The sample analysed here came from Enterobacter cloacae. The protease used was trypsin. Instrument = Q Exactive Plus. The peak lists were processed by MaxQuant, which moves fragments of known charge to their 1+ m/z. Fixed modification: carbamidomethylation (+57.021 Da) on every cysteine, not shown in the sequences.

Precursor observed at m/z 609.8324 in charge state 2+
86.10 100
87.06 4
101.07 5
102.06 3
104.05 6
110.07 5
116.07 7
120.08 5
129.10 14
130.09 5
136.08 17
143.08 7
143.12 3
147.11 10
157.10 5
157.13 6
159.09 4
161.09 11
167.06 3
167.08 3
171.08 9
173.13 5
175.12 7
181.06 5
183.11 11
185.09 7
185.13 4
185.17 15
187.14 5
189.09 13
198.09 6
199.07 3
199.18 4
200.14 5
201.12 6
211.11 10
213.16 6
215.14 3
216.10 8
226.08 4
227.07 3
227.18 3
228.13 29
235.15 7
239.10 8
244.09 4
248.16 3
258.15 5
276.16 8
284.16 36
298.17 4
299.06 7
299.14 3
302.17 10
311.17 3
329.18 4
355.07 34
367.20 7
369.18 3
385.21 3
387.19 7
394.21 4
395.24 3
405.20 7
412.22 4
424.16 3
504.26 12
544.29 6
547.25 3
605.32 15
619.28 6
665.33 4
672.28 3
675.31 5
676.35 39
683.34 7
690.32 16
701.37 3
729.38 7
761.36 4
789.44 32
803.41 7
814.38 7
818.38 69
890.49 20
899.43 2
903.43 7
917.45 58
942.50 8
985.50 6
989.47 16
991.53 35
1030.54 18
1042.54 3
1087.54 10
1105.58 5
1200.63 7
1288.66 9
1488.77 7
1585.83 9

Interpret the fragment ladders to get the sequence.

The precursor has m/z 609.8324 and charge 2+, which gives a neutral mass of 1217.650 Da.

y series, read from the C-terminus, starting from water plus a proton (19.018):
y1 147.11: +128.09 = K
y2 276.16: +129.05 = E
y3 405.20: +129.04 = E
y4 504.26: +99.06 = V
y5 605.32: +101.06 = T
y6 676.35: +71.03 = A
y7 789.44: +113.09 = L/I
y8 890.49: +101.05 = T
y9 991.53: +101.04 = T
y10 1105.58: +114.05 = N
Last y ion to MH+: 113.08 = L/I

Beginning at a proton (1.007), read the b ions from the N-terminus:
b2 228.13: +227.12 = a mass that would fit A + R, or L/I + N, or Q + V
b3 329.18: +101.05 = T

Sequence matched: LNTTLATVEEK (theoretical mass 1217.650 Da). These steps cannot tell L from I.

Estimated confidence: 0.99
Ions assigned: 86.10 (imm L/I) | 676.35 (y6) | 991.53 (y9) | 789.44 (y7) | 228.13 (b2) | 890.49 (y8) | 605.32 (y5) | 129.10 (y1-H2O) | 504.26 (y4) | 147.11 (y1) | 211.11 (b2-NH3) | 276.16 (y2) | 387.19 (y3-H2O) | 405.20 (y3) | 544.29 (y10-H2O(2+)) | 130.09 (y1-NH3) | 200.14 (a2) | 258.15 (y2-H2O) | 1105.58 (y10) | 329.18 (b3) | 412.22 (b4-H2O) | 87.06 (imm N) | 102.06 (imm E) | 311.17 (b3-H2O)